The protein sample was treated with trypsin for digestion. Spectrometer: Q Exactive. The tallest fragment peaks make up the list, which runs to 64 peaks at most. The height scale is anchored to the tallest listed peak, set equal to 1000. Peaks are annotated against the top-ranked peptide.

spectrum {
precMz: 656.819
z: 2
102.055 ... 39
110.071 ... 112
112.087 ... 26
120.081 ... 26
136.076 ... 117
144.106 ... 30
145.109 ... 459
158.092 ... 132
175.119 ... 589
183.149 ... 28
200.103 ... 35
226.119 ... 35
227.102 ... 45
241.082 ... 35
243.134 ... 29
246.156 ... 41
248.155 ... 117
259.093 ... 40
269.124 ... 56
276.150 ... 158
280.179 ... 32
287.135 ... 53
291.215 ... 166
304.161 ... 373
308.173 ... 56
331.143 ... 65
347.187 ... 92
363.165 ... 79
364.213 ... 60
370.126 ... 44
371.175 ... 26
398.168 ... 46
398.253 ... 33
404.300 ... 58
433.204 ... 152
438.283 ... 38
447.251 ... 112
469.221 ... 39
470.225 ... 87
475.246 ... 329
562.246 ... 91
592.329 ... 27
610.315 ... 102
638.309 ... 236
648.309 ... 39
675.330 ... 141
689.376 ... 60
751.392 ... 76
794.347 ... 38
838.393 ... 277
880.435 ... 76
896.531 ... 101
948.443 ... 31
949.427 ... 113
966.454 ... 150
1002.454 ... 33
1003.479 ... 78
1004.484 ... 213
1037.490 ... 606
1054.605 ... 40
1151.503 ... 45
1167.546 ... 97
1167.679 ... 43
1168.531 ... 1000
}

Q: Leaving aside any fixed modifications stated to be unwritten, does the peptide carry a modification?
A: Yes, report an iTRAQ 4-plex tag on the N-terminus.

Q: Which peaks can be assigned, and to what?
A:
ion	m/z
imm E	102.06
imm R-NH3	112.09
imm Y	136.08
whole tag	145.11
y1-NH3	158.09
y1	175.12
int AQ	200.10
int EE-H2O	241.08
int LE	243.13
a1	248.16
int EE	259.09
b1	276.15
y2-NH3	287.14
y2	304.16
b2	347.19
int AQY	363.17
y3	433.20
a3	447.25
b3	475.25
y4	562.25
a4	610.32
b4	638.31
parent-NH3 2+	648.31
y5	675.33
b5	751.39
y6	838.39
b6	880.44
y7-H2O	948.44
y7-NH3	949.43
y7	966.45
y8	1037.49

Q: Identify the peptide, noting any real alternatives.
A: (itraq4)-MAQYLEEER
Confidence: very high
Also possible: n/a

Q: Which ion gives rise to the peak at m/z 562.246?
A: The ion y4 gives the peak at m/z 562.246; it corresponds to the last 4 residues (EEER), charge 1+.